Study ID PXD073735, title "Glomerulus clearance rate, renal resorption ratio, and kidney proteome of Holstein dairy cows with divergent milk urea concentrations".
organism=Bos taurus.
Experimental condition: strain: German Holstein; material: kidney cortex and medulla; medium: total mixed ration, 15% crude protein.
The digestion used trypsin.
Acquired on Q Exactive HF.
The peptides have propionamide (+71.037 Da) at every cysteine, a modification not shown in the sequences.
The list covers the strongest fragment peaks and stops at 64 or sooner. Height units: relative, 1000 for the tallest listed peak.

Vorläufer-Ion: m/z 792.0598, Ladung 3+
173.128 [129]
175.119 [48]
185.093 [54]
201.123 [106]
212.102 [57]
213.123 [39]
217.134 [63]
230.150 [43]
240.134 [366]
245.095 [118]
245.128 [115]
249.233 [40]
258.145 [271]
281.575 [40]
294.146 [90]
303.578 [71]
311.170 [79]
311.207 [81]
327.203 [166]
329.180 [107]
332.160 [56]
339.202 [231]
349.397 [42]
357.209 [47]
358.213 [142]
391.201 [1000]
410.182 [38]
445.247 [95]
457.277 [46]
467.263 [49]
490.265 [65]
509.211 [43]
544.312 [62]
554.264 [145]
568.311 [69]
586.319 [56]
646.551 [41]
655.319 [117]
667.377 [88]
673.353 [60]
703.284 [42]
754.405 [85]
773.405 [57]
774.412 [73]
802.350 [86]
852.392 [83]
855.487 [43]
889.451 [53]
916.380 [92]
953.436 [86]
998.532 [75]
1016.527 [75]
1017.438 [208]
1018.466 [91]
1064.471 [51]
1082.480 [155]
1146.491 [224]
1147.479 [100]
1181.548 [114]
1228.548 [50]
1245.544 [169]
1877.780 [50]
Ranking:
1. GVTVQTVSPFLVETNM(ox)TYPM(ox)K (prob. 99%)
Chemical formula: C105H168N24O34S2
Calculated monoisotopic mass: 2373.1596 Da
Error: -0.9 ppm
Share of listed intensity explained: 81%
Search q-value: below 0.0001
Measured neutral mass: 2373.158 Da
Residues whose order the peaks leave open: G1-T3, Q5-T6, V7-F10, M20-K21
Annotation:
173.128 [129] int(VT-CO)
175.119 [48] unknown
185.093 [54] int(SP)
201.123 [106] int(VT)
212.102 [57] unknown
213.123 [39] unknown
217.134 [63] int(PF-CO)
230.150 [43] a3
240.134 [366] b3-H2O
245.095 [118] int(PM(ox))
245.128 [115] int(PF)
249.233 [40] unknown
258.145 [271] b3
281.575 [40] unknown
294.146 [90] y2
303.578 [71] unknown
311.170 [79] int(TVQ-H2O)
311.207 [81] unknown
327.203 [166] y3-CH4SO
329.180 [107] int(TVQ)
332.160 [56] int(SPF)
339.202 [231] b4-H2O
349.397 [42] unknown
357.209 [47] b4
358.213 [142] int(PFL)
391.201 [1000] y3
410.182 [38] unknown
445.247 [95] int(SPFL)
457.277 [46] int(PFLV)
467.263 [49] b5-H2O
490.265 [65] y4-CH4SO
509.211 [43] unknown
544.312 [62] unknown
554.264 [145] y4
568.311 [69] b6-H2O
586.319 [56] b6
646.551 [41] unknown
655.319 [117] y5
667.377 [88] b7-H2O
673.353 [60] unknown
703.284 [42] unknown
754.405 [85] b8-H2O
773.405 [57] unknown
774.412 [73] unknown
802.350 [86] y6
852.392 [83] y7-CH4SO
855.487 [43] unknown
889.451 [53] unknown
916.380 [92] y7
953.436 [86] y8-CH4SO
998.532 [75] b10-H2O
1016.527 [75] b10
1017.438 [208] y8
1018.466 [91] unknown
1064.471 [51] unknown
1082.480 [155] y9-CH4SO
1146.491 [224] y9
1147.479 [100] unknown
1181.548 [114] y10-CH4SO
1228.548 [50] unknown
1245.544 [169] y10
1877.780 [50] unknown